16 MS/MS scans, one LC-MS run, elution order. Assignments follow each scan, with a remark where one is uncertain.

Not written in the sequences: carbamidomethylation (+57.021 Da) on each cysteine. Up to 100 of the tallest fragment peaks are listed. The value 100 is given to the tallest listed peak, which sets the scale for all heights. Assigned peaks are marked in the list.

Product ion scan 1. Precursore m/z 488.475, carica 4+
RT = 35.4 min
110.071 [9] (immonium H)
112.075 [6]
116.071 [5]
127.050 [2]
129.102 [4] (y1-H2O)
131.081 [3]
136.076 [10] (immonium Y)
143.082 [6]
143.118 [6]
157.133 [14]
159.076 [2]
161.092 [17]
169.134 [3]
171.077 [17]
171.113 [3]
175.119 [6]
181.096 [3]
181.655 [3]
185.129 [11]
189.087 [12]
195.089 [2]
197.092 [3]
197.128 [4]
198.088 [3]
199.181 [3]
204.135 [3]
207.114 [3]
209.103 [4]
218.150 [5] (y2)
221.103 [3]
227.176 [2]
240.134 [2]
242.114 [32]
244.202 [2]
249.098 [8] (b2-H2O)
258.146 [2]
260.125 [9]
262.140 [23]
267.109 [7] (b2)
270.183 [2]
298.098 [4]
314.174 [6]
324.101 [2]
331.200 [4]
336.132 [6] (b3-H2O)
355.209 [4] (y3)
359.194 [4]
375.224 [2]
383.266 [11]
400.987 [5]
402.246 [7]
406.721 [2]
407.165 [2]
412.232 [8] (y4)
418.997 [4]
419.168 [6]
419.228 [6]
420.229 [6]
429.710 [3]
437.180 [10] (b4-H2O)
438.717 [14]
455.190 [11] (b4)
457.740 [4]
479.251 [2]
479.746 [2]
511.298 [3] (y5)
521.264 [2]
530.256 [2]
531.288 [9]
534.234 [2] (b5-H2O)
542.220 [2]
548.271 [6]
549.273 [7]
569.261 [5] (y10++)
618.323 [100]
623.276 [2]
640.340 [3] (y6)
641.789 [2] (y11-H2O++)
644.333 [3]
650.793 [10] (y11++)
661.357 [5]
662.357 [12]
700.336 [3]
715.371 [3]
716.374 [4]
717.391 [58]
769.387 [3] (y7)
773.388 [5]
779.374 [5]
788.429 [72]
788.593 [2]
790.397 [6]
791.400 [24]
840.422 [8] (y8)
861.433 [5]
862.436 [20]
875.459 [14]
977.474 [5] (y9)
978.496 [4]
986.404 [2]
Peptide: EHSTPVYCHAEEVGHAK
Confidence: 90%
Intensity explained: 15%
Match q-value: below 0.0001
Protein: Beta lactamase like protein (Rv0406c, O86336)
Species: Mycobacterium tuberculosis
Precursor neutral mass: 1949.871 Da
Likely also present: TSAVSENLR, charge 2, m/z 488.76; its peaks: y1 (175.119), b2 (189.087), b3 (260.125), b4 (359.194), y3 (402.246), y4 (531.288), y5 (618.323), y6 (717.391), y7 (788.429), y8 (875.459)

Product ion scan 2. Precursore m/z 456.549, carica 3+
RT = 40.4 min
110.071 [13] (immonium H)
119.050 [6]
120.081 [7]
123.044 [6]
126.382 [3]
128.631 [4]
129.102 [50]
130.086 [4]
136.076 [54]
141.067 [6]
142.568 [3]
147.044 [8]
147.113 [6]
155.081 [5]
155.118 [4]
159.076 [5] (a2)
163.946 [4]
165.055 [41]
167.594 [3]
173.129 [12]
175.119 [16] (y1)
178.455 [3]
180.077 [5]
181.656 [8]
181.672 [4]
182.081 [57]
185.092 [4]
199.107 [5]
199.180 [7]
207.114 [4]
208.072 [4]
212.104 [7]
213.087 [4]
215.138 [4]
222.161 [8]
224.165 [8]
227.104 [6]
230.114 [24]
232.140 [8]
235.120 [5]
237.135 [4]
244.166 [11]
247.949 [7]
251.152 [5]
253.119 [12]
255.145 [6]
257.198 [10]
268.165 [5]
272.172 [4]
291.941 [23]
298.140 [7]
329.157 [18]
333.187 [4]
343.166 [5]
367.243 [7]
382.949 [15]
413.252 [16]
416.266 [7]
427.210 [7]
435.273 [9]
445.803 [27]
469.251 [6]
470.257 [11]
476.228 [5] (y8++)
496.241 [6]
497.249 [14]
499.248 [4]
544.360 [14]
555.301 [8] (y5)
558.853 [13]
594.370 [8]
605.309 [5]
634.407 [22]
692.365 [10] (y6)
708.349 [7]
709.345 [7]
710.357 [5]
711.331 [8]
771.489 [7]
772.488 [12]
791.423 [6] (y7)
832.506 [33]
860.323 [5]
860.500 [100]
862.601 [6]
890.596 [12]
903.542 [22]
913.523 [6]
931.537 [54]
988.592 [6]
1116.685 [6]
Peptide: GEMVCVHVGSHR
Confidence: 90%
Intensity explained: 6%
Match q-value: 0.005
Protein: Possible transcriptional regulatory protein (Rv0744c, O53807)
Species: Mycobacterium tuberculosis
Precursor neutral mass: 1366.625 Da
Likely also present: RGDPAPGGIGAIRK, charge 3, m/z 455.60; its peaks: y1 (147.113), b3 (329.157), b5 (497.249), y5 (544.360), y8 (771.489)

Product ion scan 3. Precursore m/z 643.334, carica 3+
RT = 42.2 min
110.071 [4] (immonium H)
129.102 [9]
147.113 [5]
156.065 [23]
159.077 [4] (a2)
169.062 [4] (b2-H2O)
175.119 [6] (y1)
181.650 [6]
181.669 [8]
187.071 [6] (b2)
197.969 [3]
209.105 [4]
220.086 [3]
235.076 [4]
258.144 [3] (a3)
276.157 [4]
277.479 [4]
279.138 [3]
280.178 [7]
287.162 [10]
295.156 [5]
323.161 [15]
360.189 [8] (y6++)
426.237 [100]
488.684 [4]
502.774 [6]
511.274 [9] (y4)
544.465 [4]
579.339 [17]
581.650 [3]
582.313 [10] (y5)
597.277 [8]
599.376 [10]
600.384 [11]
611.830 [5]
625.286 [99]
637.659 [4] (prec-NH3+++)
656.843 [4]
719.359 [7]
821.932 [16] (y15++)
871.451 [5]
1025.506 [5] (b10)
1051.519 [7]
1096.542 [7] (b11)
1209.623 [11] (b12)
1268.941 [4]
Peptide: DAVSNARPVDALHAHQAR
Confidence: 90%
Intensity explained: 19%
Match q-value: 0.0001
Protein: DNA-binding protein Rv2175c (Rv2175c, O53509)
Species: Mycobacterium tuberculosis
Precursor neutral mass: 1926.980 Da

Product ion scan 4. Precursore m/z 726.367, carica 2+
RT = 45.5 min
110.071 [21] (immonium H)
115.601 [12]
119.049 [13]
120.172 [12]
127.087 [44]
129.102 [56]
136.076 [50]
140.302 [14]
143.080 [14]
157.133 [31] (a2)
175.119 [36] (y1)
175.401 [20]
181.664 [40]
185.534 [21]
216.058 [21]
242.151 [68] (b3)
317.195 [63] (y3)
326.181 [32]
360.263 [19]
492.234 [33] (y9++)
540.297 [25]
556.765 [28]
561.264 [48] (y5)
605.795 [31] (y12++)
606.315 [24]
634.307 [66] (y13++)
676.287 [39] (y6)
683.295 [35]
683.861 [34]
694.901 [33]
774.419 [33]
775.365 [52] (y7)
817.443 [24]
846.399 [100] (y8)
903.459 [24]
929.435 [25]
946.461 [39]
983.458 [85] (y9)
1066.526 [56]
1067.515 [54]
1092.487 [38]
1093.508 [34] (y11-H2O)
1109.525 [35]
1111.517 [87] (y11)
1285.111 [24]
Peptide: ALGVGAHAVDEDAAR
Confidence: 99%
Intensity explained: 47%
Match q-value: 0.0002
Protein: Probable short-chain type dehydrogenase/reductase (fabG5, I6YEB6)
Species: Mycobacterium tuberculosis
Precursor neutral mass: 1450.719 Da

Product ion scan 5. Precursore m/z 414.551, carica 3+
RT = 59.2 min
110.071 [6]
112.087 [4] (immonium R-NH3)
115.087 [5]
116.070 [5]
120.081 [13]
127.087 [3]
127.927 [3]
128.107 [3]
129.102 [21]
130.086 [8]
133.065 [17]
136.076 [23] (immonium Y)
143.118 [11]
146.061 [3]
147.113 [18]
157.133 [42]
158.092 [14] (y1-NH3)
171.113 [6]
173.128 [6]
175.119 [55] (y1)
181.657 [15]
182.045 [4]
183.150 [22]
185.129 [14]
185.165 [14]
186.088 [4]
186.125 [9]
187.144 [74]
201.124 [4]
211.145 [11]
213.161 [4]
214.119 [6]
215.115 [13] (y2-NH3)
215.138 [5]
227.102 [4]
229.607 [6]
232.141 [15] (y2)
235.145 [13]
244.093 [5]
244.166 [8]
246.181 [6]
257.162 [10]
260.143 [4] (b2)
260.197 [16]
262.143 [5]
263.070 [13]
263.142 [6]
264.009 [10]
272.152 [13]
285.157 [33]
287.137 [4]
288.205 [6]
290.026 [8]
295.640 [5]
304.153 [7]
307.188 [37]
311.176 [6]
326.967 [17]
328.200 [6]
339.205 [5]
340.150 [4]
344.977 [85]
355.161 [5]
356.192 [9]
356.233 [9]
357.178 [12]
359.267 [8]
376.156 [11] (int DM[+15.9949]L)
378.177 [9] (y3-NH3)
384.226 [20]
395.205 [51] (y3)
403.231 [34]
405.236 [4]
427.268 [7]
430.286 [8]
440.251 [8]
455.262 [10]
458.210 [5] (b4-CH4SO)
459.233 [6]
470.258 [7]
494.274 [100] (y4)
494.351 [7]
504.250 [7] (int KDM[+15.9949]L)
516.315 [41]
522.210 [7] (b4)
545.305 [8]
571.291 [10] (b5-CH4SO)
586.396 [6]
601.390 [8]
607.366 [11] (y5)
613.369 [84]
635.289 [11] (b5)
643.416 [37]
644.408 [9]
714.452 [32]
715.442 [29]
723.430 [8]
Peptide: MKDM[+15.9949]LIVYGR
Confidence: 95%
Intensity explained: 24%
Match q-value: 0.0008
Protein: Putative fatty-acid--CoA ligase FadD21 (fadD21, P9WQ49)
Species: Mycobacterium tuberculosis
Precursor neutral mass: 1240.631 Da

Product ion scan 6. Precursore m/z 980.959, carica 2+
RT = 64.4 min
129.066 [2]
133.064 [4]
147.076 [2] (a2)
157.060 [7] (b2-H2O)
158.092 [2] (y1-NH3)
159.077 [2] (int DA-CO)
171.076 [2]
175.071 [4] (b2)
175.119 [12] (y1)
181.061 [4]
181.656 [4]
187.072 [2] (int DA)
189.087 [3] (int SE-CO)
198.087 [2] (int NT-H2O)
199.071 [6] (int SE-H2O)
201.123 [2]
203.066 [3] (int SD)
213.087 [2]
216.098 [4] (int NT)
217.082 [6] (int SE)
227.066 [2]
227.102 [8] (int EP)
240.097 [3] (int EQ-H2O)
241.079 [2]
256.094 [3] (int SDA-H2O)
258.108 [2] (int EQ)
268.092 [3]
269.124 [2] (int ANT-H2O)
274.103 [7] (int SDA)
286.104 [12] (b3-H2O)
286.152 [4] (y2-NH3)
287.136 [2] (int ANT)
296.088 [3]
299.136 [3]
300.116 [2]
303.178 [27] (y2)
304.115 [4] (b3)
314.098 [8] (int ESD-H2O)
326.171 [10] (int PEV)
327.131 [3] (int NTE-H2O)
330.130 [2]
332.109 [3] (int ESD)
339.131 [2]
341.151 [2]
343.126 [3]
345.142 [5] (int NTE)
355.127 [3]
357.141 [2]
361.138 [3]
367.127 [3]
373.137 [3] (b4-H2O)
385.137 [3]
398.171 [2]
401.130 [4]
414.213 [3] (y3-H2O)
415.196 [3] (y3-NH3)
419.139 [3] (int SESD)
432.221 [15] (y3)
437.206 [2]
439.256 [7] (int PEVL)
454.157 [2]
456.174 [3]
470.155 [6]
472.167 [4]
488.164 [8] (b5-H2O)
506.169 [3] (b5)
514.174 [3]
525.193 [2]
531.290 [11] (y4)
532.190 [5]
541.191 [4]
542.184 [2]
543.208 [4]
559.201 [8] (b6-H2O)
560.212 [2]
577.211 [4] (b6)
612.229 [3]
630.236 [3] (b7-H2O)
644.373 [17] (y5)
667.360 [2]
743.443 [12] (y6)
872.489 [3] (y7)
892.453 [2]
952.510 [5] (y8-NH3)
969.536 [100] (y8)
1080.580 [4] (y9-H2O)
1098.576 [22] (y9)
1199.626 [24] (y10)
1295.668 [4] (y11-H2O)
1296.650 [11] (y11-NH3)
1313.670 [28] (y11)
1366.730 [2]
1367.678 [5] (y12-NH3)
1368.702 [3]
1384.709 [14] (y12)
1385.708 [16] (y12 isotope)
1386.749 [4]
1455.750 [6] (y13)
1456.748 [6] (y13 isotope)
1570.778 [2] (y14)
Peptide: SSESDAANTEPEVLVEQR
Confidence: 99%
Intensity explained: 81%
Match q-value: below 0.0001
Protein: Enoyl-CoA hydratase EchA19 (echA1, P96404)
Species: Mycobacterium tuberculosis
Precursor neutral mass: 1959.903 Da

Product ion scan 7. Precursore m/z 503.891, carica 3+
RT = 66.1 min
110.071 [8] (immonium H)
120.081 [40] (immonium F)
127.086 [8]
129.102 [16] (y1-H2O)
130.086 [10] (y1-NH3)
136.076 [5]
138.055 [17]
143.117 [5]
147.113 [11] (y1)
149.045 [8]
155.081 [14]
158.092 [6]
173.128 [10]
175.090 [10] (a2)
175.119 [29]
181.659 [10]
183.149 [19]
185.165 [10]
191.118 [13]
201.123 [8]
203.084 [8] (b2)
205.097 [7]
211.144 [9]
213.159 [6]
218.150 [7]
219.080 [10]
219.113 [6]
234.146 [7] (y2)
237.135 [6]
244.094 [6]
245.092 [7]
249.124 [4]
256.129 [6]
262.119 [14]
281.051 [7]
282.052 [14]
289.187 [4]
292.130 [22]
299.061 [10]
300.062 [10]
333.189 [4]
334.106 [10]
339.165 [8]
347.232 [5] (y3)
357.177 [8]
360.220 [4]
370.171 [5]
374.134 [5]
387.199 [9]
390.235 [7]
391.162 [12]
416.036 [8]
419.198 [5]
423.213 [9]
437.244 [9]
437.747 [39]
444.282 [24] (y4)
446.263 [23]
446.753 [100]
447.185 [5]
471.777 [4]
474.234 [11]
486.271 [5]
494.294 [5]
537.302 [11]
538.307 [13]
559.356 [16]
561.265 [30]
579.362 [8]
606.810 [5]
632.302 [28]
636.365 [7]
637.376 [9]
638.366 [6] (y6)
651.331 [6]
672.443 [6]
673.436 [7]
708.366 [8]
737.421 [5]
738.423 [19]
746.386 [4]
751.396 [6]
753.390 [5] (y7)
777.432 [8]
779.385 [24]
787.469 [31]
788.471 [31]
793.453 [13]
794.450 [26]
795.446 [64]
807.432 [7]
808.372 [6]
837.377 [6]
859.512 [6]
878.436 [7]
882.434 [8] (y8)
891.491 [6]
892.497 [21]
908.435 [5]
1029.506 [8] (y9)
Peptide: MAMM[+15.9949]FEDGHPLSK
Confidence: 40%
Other possibilities: MAM[+15.9949]MFEDGHPLSK, 30%; M[+15.9949]AMMFEDGHPLSK, 20%
Protein: Cell division protein SepF (sepF, P9WGJ5)
Species: Mycobacterium tuberculosis
Precursor neutral mass: 1508.651 Da
Likely also present: LPGTVFTAAK, charge 2, m/z 502.79; its peaks: b2 (211.144), y2 (218.150), y3 (289.187), y4 (390.235), y5 (537.302), y7 (737.421), y9 (891.491)

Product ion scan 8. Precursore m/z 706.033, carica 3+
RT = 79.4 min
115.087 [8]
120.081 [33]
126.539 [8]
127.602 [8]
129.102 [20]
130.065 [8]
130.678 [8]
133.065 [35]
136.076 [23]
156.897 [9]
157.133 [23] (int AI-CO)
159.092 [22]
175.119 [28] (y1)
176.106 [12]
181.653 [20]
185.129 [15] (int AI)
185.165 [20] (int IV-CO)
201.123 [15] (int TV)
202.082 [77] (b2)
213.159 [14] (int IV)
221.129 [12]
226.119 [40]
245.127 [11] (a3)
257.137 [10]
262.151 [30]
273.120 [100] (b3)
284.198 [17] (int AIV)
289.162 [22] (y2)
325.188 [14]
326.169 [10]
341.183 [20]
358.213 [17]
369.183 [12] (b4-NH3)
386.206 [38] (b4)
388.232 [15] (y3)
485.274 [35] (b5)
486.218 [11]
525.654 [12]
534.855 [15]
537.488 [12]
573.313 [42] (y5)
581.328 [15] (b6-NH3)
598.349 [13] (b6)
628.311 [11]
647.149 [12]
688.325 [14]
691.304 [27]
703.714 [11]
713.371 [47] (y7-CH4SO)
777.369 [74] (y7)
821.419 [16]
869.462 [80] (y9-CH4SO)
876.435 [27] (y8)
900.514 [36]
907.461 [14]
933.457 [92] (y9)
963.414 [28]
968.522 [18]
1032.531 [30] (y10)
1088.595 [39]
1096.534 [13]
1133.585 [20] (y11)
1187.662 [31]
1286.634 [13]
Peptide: SNAIVIAADGATVGVGM[+15.9949]GQVNR
Confidence: 99%
Intensity explained: 56%
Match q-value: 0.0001
Protein: Bifunctional purine biosynthesis protein PurH (purH, P9WHM7)
Species: Mycobacterium tuberculosis
Precursor neutral mass: 2115.077 Da

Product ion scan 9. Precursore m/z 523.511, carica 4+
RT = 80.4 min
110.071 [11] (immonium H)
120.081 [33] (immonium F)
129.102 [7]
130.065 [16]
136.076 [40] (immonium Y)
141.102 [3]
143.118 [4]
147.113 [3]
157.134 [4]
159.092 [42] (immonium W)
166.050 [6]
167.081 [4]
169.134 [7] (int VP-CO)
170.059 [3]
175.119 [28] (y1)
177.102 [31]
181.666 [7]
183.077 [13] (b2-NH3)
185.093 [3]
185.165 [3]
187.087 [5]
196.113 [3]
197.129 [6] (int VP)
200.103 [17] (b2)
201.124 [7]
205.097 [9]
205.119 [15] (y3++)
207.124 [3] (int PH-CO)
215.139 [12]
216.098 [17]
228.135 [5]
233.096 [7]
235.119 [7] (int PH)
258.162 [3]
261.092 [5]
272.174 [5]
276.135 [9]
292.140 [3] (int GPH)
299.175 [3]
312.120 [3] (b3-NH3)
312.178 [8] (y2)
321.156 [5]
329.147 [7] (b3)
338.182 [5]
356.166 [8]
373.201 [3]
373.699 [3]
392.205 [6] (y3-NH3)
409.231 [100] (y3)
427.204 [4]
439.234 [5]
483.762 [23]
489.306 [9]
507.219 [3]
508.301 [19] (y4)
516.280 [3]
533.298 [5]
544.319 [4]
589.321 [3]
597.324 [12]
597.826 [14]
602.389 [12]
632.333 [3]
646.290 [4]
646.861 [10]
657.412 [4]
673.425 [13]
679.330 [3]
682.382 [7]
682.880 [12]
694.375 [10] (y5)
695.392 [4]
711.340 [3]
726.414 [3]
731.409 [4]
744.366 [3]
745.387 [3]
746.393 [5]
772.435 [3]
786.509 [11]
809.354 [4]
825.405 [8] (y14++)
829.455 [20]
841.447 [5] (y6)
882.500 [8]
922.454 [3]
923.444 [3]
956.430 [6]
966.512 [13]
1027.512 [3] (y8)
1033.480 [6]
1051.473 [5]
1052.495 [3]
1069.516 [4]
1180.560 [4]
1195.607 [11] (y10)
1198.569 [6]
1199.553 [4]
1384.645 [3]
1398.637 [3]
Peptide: AQELYGPHPAGEFWVPHR
Confidence: 99%
Intensity explained: 45%
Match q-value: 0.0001
Protein: Possible acyltransferase (Rv3816c, O07807)
Species: Mycobacterium tuberculosis
Precursor neutral mass: 2090.015 Da
Likely also present: EMLAITGAIK, charge 2, m/z 523.80; its peaks: y1 (147.113), b2 (261.092), y5 (489.306), y6 (602.389), y7 (673.425), y8 (786.509)

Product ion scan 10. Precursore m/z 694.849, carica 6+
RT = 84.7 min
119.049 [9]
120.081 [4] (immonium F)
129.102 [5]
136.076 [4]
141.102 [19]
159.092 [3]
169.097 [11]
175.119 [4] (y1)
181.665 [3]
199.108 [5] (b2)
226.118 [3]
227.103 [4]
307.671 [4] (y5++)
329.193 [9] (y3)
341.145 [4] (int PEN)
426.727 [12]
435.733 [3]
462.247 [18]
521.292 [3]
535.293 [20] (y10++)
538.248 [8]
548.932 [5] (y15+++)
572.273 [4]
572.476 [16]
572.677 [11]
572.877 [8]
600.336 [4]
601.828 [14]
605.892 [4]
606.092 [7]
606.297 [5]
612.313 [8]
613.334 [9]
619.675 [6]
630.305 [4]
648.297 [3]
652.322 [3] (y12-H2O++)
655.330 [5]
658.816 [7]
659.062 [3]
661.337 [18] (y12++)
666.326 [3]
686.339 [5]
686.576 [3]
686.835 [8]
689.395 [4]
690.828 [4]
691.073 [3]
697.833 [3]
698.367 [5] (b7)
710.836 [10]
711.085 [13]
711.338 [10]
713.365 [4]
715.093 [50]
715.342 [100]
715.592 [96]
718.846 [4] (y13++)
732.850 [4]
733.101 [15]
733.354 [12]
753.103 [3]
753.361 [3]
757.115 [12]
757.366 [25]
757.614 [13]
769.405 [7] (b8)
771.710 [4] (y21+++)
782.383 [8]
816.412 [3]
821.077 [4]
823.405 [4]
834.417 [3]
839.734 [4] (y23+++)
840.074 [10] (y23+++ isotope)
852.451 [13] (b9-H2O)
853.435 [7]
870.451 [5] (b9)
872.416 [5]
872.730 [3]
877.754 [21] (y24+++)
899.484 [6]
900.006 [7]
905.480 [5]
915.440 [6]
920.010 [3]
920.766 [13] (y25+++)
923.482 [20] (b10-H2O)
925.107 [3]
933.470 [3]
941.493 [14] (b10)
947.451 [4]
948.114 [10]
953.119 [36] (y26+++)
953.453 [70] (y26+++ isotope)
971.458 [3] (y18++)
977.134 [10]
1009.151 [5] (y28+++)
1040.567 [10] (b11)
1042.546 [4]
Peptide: TPVSLAEATAVVPAPENGFNTRPAEAHDHDGAVVEREPGR
Confidence: 99%
Intensity explained: 31%
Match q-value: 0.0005
Protein: Ribosome hibernation promotion factor (hpf, O05886)
Species: Mycobacterium tuberculosis
Precursor neutral mass: 4163.050 Da

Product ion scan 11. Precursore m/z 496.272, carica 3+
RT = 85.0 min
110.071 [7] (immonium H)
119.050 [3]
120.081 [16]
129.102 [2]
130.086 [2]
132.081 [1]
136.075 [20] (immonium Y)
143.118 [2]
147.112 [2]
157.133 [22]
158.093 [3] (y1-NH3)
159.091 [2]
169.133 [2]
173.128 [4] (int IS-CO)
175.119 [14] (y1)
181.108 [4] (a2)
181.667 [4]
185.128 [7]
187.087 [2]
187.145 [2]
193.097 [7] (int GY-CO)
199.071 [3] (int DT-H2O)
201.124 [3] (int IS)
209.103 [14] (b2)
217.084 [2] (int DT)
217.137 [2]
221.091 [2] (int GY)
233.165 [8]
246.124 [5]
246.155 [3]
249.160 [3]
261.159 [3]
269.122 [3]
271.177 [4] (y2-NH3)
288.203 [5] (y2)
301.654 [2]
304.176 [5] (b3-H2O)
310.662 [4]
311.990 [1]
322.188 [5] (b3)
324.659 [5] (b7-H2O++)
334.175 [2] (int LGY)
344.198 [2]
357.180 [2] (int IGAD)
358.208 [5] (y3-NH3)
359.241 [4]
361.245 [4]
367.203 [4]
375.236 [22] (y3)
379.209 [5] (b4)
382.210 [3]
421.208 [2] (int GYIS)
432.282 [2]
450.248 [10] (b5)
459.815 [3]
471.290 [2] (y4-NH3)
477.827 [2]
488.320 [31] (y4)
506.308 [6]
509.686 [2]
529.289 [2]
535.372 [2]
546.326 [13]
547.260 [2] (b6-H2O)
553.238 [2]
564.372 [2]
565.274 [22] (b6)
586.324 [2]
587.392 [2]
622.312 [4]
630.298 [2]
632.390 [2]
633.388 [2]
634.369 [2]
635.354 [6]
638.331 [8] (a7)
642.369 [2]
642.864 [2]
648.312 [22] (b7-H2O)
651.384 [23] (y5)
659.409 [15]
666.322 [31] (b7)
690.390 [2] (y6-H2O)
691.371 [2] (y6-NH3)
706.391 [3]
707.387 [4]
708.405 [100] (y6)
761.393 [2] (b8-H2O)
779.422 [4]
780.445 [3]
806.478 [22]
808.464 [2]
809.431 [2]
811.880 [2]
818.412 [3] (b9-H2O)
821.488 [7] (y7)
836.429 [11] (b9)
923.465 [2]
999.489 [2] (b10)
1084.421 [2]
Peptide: HAIGADTLGYISLR
Confidence: 99%
Intensity explained: 64%
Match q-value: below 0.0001
Protein: Amidophosphoribosyltransferase (purF, P9WHQ7)
Species: Mycobacterium tuberculosis
Precursor neutral mass: 1485.794 Da
Likely also present: ALFINATLK, charge 2, m/z 495.80; its peaks: y1 (147.112), b2 (185.128), y3 (361.245), y4 (432.282), y5 (546.326), y6 (659.409), y7 (806.478)

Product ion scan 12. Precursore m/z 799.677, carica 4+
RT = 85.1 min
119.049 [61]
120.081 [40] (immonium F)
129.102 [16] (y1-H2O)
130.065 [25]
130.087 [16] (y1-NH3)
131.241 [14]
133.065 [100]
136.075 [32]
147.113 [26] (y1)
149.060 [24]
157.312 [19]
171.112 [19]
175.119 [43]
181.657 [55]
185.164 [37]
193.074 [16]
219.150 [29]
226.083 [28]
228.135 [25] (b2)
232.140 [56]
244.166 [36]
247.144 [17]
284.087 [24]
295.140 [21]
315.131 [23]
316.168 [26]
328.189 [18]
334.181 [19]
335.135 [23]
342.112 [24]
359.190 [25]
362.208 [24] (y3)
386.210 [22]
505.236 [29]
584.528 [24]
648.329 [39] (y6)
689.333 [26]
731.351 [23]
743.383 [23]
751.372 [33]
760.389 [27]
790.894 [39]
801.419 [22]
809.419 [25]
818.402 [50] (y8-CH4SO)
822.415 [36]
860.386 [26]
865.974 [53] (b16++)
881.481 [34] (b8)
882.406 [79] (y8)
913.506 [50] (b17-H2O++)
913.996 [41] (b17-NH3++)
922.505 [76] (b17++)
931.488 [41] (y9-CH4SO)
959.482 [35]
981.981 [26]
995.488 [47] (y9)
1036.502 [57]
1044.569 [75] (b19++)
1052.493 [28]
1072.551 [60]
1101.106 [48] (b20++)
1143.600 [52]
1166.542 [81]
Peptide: VQAITRPDGKPIEHTSIPFLISM[+15.9949]QGTSQK
Confidence: 90%
Intensity explained: 34%
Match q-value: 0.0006
Protein: Siderophore exporter MmpL5 (mmpL5, P9WJV1)
Species: Mycobacterium tuberculosis
Precursor neutral mass: 3194.679 Da
Likely also present: VFSVNTEAFVGTDGR, charge 2, m/z 799.89; its peaks: y1 (175.119), y2 (232.140), b2 (247.144), y5 (505.236), y7 (751.372), y8 (822.415), y11 (1166.542)

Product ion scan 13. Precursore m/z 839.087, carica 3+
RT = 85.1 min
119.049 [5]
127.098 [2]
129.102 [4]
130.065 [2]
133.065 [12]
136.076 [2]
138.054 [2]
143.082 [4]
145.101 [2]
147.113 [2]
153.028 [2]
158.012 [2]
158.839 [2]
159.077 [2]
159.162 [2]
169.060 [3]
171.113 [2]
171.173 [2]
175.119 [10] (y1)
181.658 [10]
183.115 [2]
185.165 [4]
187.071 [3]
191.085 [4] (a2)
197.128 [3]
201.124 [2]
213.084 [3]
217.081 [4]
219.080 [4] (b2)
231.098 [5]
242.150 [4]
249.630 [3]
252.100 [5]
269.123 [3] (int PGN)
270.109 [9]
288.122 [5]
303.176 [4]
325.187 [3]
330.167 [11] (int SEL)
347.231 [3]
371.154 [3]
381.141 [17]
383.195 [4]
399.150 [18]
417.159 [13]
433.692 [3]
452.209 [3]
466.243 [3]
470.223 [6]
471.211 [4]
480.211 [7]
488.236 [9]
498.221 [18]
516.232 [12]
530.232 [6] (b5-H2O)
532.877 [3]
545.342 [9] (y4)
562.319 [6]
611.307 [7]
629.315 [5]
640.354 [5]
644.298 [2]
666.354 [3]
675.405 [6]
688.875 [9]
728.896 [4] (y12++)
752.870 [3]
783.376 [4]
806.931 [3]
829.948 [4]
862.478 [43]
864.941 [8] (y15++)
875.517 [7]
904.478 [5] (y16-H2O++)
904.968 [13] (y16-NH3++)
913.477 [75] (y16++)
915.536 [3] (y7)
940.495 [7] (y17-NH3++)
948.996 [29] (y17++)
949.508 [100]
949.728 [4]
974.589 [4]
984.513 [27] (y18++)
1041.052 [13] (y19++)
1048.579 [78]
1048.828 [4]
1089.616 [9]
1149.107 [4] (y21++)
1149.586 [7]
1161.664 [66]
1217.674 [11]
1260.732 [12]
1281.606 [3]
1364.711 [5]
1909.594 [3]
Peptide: SMSELAAPGNTPSLDEVRDKIER
Confidence: 90%
Intensity explained: 26%
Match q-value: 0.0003
Protein: PspA protein (pspA, P9WHP5)
Species: Mycobacterium tuberculosis
Precursor neutral mass: 2514.239 Da
Likely also present: EGTEVIVSPVTVYGAR, charge 2, m/z 838.95; its peaks: b2 (187.071), b3 (288.122), y3 (303.176), y4 (466.243), b5 (516.232), b6 (629.315), y6 (666.354), y8 (862.478), y9 (949.508), y10 (1048.579), y11 (1161.664), y12 (1260.732)

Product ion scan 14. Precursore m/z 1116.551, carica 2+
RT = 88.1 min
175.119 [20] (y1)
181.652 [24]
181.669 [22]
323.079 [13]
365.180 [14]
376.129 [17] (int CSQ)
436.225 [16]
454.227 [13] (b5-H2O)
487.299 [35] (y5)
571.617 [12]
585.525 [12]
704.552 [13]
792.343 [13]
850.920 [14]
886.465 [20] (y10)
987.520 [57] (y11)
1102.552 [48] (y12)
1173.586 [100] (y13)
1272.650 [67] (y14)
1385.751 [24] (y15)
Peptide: ELASACSQLVADTGGAVDAAAVR
Confidence: 90%
Intensity explained: 72%
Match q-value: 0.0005
Protein: Probable DNA polymerase III subunit delta (holA, P71730)
Species: Mycobacterium tuberculosis
Precursor neutral mass: 2231.087 Da

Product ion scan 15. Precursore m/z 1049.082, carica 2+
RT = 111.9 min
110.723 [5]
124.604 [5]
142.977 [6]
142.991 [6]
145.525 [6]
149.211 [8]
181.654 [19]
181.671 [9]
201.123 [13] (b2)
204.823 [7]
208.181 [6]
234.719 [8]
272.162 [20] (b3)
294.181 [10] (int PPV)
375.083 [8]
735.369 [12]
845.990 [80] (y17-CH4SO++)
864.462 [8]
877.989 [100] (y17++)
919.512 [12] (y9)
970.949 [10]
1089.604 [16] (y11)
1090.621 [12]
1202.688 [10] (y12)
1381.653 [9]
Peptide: TVAAPPVCVLGLGLIGGSIM[+15.9949]R
Confidence: 90%
Intensity explained: 64%
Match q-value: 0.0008
Protein: Prephenate dehydrogenase (tyrA, O69721)
Species: Mycobacterium tuberculosis
Precursor neutral mass: 2096.149 Da

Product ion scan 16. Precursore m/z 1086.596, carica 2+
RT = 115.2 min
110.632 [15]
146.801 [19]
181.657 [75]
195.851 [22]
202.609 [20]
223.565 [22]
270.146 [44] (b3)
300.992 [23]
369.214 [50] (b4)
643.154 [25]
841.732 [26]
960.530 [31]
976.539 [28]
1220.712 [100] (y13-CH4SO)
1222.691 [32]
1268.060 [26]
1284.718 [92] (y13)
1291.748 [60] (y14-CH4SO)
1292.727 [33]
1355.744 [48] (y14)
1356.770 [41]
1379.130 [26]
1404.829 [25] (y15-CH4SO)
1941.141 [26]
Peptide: TPAVTSFIAPLVAM[+15.9949]VGGGQLAR
Confidence: 60%
Precursor neutral mass: 2171.177 Da

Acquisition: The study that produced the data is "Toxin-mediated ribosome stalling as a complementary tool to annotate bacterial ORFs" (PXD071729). This one is from Mycobacterium tuberculosis H37Rv. Digestion: trypsin. Spectrometer: Orbitrap Eclipse.